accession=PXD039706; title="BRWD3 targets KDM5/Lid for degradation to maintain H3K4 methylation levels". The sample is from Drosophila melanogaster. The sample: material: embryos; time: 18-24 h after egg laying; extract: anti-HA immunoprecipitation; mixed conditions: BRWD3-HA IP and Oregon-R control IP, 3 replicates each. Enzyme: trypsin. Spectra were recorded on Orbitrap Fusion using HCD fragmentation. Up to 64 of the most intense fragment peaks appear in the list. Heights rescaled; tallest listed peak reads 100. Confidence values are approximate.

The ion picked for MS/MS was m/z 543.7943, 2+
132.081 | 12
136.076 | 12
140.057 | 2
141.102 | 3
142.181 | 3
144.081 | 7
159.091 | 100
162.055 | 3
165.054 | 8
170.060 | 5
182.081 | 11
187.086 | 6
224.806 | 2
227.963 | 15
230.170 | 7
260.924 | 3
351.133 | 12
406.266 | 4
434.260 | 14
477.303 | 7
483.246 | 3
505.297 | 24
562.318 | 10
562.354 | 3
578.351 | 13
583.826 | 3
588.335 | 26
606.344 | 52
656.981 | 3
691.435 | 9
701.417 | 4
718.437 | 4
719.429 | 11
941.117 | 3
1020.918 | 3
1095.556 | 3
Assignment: (+229.16)-GFATLWY, 98%
Modifications: a TMT 6/10/11-plex tag on the N-terminus
Calculated mass: 1085.5749 Da
Intensity explained: 71%
Precursor neutral mass: 1085.574 Da
Peptide ends: one end was not made by the enzyme
Order not shown by the fragments: G1-F2
Assignments:
136.076	immonium Y
159.091	immonium W
182.081	y1
230.170	whole tag
406.266	a2
434.260	b2
477.303	a3
505.297	b3
578.351	a4
588.335	b4-H2O
606.344	b4
691.435	a5
701.417	b5-H2O
719.429	b5